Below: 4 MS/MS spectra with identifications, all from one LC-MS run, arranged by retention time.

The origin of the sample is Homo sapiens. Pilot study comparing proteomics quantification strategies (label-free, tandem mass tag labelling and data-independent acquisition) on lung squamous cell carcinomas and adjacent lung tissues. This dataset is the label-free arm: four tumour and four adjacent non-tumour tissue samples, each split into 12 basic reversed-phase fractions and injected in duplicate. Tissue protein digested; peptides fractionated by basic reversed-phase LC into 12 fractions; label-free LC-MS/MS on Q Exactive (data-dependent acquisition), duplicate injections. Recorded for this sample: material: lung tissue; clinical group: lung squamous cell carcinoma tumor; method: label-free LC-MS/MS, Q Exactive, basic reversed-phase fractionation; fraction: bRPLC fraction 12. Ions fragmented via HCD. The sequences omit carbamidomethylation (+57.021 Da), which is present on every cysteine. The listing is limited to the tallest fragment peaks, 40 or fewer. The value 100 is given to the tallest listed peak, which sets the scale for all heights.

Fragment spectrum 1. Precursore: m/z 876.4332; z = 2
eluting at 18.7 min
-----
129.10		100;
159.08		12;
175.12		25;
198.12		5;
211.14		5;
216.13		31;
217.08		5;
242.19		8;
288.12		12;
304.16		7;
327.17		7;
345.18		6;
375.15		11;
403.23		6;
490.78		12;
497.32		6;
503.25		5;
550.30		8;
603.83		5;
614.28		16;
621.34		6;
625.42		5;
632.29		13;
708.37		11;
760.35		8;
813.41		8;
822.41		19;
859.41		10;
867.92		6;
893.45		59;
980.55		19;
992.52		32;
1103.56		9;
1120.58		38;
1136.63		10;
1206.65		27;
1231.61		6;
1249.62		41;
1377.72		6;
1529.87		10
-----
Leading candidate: TGESKEQVANSAFVER (secure, 99%)
Interpreted peaks: b2 159.08 | y1 175.12 | int SK-H2O 198.12 | int SK 216.13 | int ES 217.08 | b3 288.12 | y2 304.16 | int ESK-H2O 327.17 | int ESK 345.18 | b4 375.15 | y3 403.23 | b5 503.25 | y4 550.30 | b6-H2O 614.28 | y5 621.34 | b6 632.29 | y6 708.37 | b7 760.35 | y7 822.41 | b8 859.41 | precursor-NH3^2+ 867.92 | y8 893.45 | y9 992.52 | y10-NH3 1103.56 | y10 1120.58 | y11-H2O 1231.61 | y11 1249.62 | y12 1377.72

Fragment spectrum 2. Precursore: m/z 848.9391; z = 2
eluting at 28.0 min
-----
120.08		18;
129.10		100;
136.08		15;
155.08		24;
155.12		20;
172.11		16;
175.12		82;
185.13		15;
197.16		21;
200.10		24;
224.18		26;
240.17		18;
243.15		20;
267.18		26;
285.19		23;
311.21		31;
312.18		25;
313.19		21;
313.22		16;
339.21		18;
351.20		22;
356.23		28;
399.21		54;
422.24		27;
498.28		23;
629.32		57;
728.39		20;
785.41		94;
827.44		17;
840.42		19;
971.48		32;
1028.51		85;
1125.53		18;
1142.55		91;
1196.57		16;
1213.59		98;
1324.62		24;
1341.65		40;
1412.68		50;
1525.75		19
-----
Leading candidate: [Carbamyl]-KLAQANGWGVMVSHR (secure, 99%)
Interpreted peaks: b1 172.11 | y1 175.12 | int LA 185.13 | int AQ 200.10 | b2-H2O 267.18 | b2 285.19 | y2 312.18 | int LAQ 313.19 | b3-NH3 339.21 | b3 356.23 | y3 399.21 | y4 498.28 | y5 629.32 | y6 728.39 | y7 785.41 | precursor-NH3^2+ 840.42 | y8 971.48 | y9 1028.51 | y10-NH3 1125.53 | y10 1142.55 | y11-NH3 1196.57 | y11 1213.59 | y12-NH3 1324.62 | y12 1341.65 | y13 1412.68 | y14 1525.75

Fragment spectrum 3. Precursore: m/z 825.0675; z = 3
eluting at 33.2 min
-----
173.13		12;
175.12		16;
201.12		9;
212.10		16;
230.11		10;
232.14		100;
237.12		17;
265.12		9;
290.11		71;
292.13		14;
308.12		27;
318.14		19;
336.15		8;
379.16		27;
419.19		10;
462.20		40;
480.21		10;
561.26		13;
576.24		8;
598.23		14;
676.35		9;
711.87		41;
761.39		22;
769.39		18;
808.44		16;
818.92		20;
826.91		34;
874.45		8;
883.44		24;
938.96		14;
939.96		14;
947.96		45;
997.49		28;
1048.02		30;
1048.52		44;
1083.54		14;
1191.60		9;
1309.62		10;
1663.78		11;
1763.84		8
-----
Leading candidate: [Carbamyl]-TYATVEEVDAAMNARPHKVDGR (secure, 99%)
Interpreted peaks: int TV-CO 173.13 | y1 175.12 | int TV 201.12 | y2 232.14 | b2-H2O 290.11 | b2 308.12 | int YAT-H2O 318.14 | int YAT 336.15 | b3 379.16 | b4-H2O 462.20 | b4 480.21 | b5-H2O 561.26 | y12^2+ 676.35 | y13^2+ 711.87 | y14^2+ 769.39 | y7 808.44 | y15^2+ 818.92 | y16^2+ 883.44 | y17-H2O^2+ 938.96 | y17^2+ 947.96 | y18^2+ 997.49 | y19^2+ 1048.02 | y19^2+ isotope 1048.52 | y20^2+ 1083.54

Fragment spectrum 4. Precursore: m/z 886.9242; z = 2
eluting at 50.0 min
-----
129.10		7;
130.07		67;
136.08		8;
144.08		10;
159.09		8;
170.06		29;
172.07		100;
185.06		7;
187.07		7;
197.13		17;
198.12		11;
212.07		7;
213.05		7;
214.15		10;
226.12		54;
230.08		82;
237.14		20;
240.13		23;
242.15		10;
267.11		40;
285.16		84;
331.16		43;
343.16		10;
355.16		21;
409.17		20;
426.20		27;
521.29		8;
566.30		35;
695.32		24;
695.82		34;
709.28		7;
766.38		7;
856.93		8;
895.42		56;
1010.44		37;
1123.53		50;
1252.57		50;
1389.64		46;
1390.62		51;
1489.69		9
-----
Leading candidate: [Carbamyl]-QLVHELDEAEYRDI (secure, 99%)
Interpreted peaks: immonium Y 136.08 | a1 144.08 | b1 172.07 | int VH 237.14 | int HE 267.11 | b2 285.16 | b4 521.29 | y4 566.30 | y6 766.38 | y7 895.42 | y8 1010.44 | y9 1123.53 | y10 1252.57 | y11 1389.64